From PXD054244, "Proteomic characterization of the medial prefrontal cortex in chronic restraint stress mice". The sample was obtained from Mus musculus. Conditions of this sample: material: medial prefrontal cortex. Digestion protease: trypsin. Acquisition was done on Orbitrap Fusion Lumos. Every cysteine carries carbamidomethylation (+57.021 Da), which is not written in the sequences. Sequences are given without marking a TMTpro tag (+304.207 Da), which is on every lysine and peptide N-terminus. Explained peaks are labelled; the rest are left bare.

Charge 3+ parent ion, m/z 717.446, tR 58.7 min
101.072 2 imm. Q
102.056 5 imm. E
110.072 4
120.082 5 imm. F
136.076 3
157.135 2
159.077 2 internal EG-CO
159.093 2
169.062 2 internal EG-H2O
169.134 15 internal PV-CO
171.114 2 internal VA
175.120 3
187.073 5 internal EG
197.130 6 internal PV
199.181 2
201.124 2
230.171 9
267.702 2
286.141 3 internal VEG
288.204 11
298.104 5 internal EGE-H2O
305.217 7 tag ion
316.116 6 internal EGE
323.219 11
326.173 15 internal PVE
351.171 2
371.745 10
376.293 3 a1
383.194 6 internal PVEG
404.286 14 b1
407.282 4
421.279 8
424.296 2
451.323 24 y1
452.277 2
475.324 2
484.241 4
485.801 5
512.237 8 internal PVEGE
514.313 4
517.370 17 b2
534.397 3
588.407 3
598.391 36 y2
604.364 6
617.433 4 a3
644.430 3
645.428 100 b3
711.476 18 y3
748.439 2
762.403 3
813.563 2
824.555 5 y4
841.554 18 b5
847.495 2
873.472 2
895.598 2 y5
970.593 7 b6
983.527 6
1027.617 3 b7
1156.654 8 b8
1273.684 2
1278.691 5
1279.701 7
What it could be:
1. VLQPVEGEVAILFK	99%
Modifications: only the fixed ones | Elemental formula: C89[13C]14H170N18[15N]4O26 | Explained intensity: 72% | Cleavages seen: 12 of 13 | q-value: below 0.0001 | Source protein: CD166 antigen (Alcam, Q61490) | Location: 176-189